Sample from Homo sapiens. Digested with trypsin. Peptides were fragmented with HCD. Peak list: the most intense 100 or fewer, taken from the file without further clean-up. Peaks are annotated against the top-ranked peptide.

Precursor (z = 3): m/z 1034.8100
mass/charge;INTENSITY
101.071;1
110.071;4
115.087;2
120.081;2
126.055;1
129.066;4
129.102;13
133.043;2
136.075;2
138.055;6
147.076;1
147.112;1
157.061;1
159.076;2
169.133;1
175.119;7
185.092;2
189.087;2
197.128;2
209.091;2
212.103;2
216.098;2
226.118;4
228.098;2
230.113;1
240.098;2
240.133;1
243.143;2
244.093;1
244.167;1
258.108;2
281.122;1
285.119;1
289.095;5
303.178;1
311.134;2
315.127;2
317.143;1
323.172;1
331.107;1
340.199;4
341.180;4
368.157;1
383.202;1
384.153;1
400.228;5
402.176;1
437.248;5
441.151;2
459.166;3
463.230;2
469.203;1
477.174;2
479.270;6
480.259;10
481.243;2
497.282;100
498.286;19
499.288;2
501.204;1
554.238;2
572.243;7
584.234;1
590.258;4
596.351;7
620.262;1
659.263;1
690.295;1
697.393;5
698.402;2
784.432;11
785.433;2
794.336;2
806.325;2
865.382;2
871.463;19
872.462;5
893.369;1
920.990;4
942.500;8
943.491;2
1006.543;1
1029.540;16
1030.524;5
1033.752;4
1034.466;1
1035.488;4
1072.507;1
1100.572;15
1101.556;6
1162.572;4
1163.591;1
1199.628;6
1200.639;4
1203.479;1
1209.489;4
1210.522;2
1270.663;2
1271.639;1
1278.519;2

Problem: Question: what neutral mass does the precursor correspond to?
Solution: That works out to 3101.408 Da: (m/z − 1.00728) × 3.

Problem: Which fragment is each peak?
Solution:
175.119	y1
303.178	y3
400.228	y4
497.282	y5
596.351	y6
697.393	y7
784.432	y8
871.463	y9
942.500	y10
1029.540	y11
1100.572	y12
1199.628	y13
1270.663	y14
129.066	b2
289.095	b3
477.174	b5
590.258	b6
806.325	b8
893.369	b9
1209.489	b13
383.202	y4-NH3
480.259	y5-NH3
340.199	y7-H2O++
459.166	b5-H2O
572.243	b6-H2O
1278.519	b14-H2O
101.071	a2
159.076	int SA
169.133	int VP-CO
189.087	int ST
197.128	int VP
212.103	int SAA-H2O
226.118	int PGA
230.113	int SAA
317.143	int SSAA
323.172	int PPGA
133.043	imm. C(cam)
498.286	y5 M+1
499.288	y5 M+2
698.402	y7 M+1
785.433	y8 M+1
872.462	y9 M+1
1200.639	y13 M+1

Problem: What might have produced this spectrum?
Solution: AGC(+57.02)STITDSSSAASTSSSSSAVASASSTVPPGAR [almost certain, 99%]